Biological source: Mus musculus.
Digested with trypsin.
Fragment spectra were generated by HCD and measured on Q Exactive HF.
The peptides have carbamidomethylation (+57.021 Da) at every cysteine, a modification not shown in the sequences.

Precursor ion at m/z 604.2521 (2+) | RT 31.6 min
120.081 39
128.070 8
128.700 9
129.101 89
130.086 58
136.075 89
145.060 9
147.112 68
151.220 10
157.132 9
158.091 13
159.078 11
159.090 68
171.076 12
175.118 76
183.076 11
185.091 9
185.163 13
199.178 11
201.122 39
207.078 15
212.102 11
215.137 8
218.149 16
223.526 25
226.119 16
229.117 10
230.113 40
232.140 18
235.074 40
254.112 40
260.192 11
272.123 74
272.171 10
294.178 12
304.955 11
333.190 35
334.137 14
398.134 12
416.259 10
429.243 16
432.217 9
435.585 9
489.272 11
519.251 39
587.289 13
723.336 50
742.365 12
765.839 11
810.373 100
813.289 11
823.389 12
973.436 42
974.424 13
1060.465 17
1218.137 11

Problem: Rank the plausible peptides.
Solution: M(+15.99)SYSGFSAEGR (very high)

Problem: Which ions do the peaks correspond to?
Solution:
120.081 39 imm(F)
128.070 8 none
128.700 9 none
129.101 89 none
130.086 58 none
136.075 89 imm(Y)
145.060 9 none
147.112 68 none
151.220 10 none
157.132 9 none
158.091 13 y1-17
159.078 11 none
159.090 68 none
171.076 12 b2-64
175.118 76 y1
183.076 11 none
185.091 9 none
185.163 13 none
199.178 11 none
201.122 39 none
207.078 15 a2
212.102 11 none
215.137 8 none
218.149 16 none
223.526 25 none
226.119 16 none
229.117 10 none
230.113 40 none
232.140 18 y2
235.074 40 b2
254.112 40 none
260.192 11 none
272.123 74 none
272.171 10 none
294.178 12 none
304.955 11 none
333.190 35 none
334.137 14 b3-64
398.134 12 b3
416.259 10 none
429.243 16 none
432.217 9 y4
435.585 9 none
489.272 11 none
519.251 39 y5
587.289 13 none
723.336 50 y7
742.365 12 none
765.839 11 none
810.373 100 y8
813.289 11 none
823.389 12 none
973.436 42 y9
974.424 13 none
1060.465 17 y10
1218.137 11 none

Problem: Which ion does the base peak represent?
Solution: m/z: 810.373 | Ion: y8 | Description: the last 8 residues (SGFSAEGR), charge 1+